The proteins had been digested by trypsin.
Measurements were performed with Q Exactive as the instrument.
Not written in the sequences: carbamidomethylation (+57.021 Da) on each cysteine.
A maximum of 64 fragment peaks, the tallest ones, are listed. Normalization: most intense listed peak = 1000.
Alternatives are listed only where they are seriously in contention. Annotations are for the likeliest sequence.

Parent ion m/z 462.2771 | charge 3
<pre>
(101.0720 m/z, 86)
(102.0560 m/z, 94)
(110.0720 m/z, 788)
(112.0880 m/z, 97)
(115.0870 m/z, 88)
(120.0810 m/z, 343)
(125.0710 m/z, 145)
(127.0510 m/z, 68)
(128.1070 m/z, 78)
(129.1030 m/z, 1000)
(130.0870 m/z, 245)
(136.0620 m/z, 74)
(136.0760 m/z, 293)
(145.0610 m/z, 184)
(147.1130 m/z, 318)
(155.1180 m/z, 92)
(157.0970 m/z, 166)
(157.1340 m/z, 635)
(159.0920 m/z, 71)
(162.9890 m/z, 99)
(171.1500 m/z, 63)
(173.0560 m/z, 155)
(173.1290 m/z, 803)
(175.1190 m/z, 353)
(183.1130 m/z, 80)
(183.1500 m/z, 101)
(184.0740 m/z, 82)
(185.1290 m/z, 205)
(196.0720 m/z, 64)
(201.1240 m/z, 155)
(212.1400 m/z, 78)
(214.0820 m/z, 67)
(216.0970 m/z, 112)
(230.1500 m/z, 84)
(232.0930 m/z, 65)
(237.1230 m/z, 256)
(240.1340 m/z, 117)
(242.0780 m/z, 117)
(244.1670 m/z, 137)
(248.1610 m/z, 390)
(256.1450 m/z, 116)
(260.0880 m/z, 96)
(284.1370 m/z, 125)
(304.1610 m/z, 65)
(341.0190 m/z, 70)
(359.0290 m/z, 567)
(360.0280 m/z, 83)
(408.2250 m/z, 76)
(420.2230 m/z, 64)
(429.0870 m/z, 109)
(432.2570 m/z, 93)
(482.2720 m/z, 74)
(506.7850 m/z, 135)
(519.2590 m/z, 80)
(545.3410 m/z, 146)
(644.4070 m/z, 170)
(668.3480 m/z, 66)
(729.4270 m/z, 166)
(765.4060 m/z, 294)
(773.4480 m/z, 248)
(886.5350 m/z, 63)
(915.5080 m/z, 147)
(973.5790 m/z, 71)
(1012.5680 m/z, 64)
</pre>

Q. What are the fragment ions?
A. 102.0560 E immonium | 112.0880 R-NH3 immonium | 157.1340 a2 | 175.1190 y1 | 185.1290 b2 | 304.1610 y2 | 432.2570 y3 | 545.3410 y4 | 644.4070 y5 | 773.4480 y6 | 886.5350 y7 | 973.5790 y8

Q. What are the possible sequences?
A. {"AIVGASLEVIKER": "99%"}

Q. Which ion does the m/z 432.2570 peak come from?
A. The ion at m/z 432.2570 is y3, corresponding to the last 3 residues (KER), charge 1+.

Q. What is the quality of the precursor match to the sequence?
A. The calculated m/z equals 462.2768; accordingly, the error equals +0.7 ppm.

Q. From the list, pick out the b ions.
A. b2.

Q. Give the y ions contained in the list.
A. y1, y2, y3, y4, y5, y6, y7 and y8.